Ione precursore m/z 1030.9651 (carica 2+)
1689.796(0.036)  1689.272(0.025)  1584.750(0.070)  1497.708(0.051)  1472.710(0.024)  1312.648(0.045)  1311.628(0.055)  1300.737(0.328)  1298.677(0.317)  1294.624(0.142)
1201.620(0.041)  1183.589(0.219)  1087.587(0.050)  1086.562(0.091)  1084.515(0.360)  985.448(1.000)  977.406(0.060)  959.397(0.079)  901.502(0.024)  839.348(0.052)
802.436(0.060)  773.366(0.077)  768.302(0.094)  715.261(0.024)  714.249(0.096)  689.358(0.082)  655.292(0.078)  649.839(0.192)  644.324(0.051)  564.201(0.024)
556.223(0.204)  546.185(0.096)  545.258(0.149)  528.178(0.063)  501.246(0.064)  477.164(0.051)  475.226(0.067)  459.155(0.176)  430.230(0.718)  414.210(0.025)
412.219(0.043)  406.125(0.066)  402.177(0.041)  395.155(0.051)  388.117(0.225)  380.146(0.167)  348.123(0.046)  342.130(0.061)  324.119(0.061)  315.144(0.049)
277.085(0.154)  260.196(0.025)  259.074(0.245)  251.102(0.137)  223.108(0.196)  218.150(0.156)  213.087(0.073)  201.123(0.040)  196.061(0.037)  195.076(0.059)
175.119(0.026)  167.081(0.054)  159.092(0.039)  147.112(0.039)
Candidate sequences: {"EM[+15.9949]EASWQVVPDEVDPDAK": "99%"}
Chemical formula: C88H133N21O34S; Monoisotopic mass: 2059.9045 Da; Matched intensity: 66%; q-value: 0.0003; Residues whose order the peaks leave open: E1-M2, P10-D11, P15-D16
Explained peaks: 147.112 [y1]; 218.150 [y2]; 430.230 [y4]; 545.258 [y5]; 644.324 [y6]; 773.366 [y7]; 985.448 [y9]; 1084.515 [y10]; 1183.589 [y11]; 1311.628 [y12]; 1497.708 [y13]; 1584.750 [y14]; 277.085 [b2]; 406.125 [b3]; 477.164 [b4]; 564.201 [b5]; 977.406 [b8]; 201.123 [y2-NH3]; 412.219 [y4-H2O]; 1294.624 [y12-NH3]; 213.087 [b2-CH4SO]; 259.074 [b2-H2O]; 342.130 [b3-CH4SO]; 388.117 [b3-H2O]; 459.155 [b4-H2O]; 546.185 [b5-H2O]; 959.397 [b8-H2O]; 315.144 [internal-WQ]; 348.123 [internal-M[+15.9949]EA]; 402.177 [internal-SWQ]; 414.210 [internal-WQV]; 501.246 [internal-SWQV]; 556.223 [internal-PDEVD]; 159.092 [immonium W]

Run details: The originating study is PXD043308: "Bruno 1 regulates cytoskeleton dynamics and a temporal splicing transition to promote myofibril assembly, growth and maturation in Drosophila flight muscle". Material from Drosophila melanogaster was analysed. Experimental condition: material: flight muscle. Proteolysis: trypsin. Which instrument and fragmentation? Q Exactive HF and HCD.